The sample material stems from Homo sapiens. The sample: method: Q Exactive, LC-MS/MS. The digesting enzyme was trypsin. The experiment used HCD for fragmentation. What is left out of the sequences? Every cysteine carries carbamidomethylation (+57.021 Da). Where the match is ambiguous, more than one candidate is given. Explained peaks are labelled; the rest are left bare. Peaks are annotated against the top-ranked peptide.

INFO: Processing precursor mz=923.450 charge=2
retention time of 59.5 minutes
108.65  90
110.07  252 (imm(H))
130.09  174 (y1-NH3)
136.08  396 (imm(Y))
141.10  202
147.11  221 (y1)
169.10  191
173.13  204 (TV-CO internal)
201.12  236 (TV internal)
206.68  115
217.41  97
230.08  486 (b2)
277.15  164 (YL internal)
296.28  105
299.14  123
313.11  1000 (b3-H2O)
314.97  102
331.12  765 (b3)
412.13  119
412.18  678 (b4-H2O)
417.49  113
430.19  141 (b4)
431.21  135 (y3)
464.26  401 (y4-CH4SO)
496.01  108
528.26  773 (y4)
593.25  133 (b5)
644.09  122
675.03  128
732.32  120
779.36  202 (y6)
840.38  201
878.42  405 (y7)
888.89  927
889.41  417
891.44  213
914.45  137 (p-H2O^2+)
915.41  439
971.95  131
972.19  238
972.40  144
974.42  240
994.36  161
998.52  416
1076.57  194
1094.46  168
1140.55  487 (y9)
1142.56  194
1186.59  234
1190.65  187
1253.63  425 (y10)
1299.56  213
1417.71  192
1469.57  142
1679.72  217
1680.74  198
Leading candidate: DNTVYLYVVNHPHM[Oxidation]K
Probability: 99%
PTMs: oxidation on M14; Formula: C83H124N22O24S; Matched intensity: 52%; Neutral mass: 1844.885 Da